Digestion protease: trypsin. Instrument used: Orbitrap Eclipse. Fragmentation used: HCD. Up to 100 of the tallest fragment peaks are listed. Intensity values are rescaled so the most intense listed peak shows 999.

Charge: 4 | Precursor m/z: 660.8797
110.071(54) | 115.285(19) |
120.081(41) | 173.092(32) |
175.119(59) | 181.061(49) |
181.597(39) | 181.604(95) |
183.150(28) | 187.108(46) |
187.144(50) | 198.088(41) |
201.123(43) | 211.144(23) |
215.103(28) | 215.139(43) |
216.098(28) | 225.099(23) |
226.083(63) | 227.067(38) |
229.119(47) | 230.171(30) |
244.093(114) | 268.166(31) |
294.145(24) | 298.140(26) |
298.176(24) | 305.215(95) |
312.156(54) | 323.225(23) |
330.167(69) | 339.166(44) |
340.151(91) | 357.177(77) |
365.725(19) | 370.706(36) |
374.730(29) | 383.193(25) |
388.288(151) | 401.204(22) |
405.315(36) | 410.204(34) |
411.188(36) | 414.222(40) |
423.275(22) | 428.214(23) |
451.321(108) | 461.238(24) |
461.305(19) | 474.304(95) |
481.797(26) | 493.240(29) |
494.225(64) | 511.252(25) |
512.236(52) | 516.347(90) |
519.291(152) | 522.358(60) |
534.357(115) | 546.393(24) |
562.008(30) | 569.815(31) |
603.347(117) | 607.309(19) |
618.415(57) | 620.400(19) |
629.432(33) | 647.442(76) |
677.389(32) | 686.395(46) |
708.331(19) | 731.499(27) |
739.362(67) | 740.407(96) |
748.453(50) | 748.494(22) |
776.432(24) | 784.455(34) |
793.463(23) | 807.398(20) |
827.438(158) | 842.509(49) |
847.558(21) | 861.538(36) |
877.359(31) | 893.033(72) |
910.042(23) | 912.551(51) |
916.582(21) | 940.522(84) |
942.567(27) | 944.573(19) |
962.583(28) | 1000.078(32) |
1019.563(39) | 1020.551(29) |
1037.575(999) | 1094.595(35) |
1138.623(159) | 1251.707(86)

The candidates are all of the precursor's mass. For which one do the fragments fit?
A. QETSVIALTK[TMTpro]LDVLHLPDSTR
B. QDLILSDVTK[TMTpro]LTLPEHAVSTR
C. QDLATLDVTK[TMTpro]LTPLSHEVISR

Best fit: C
Matching b and y ions: 3 for A, 3 for B and 21 for C.

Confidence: 0.99
Peak assignments: {"110.07": "Imm-H", "173.09": "AT internal", "175.12": "y1", "183.15": "PL-CO internal", "187.11": "DV-CO internal", "187.14": "TL-CO internal", "201.12": "VT internal", "211.14": "PL internal", "215.10": "DV internal", "215.14": "TL internal", "216.10": "a2", "225.10": "SH internal", "226.08": "b2-H2O", "227.07": "b2-NH3", "229.12": "DL internal", "244.09": "b2", "298.18": "PLS internal", "305.22": "whole tag", "312.16": "TLD-H2O internal", "330.17": "TLD internal", "339.17": "b3-H2O", "340.15": "b3-NH3", "357.18": "b3", "370.71": "y6^2+", "401.20": "DLAT internal", "410.20": "b4-H2O", "411.19": "b4-NH3", "414.22": "y7^2+", "428.21": "b4", "474.30": "y4", "511.25": "b5-H2O", "512.24": "b5-NH3", "516.35": "TK[TMTpro]-H2O internal", "519.29": "y9^2+", "534.36": "TK[TMTpro] internal", "546.39": "K[TMTpro]L internal", "562.01": "y12^3+", "569.82": "y10^2+", "603.35": "y5", "629.43": "TK[TMTpro]L-H2O internal", "647.44": "TK[TMTpro]L internal", "686.40": "b10-H2O^2+", "739.36": "b7-H2O", "740.41": "y6", "748.45": "DVTK[TMTpro] internal", "748.49": "TK[TMTpro]LT internal", "793.46": "b12-H2O^2+", "827.44": "y7", "842.51": "y12^2+", "893.03": "y13^2+", "940.52": "y8", "942.57": "y14^2+", "1000.08": "y15^2+", "1020.55": "y9-NH3", "1037.58": "y9", "1138.62": "y10", "1251.71": "y11"}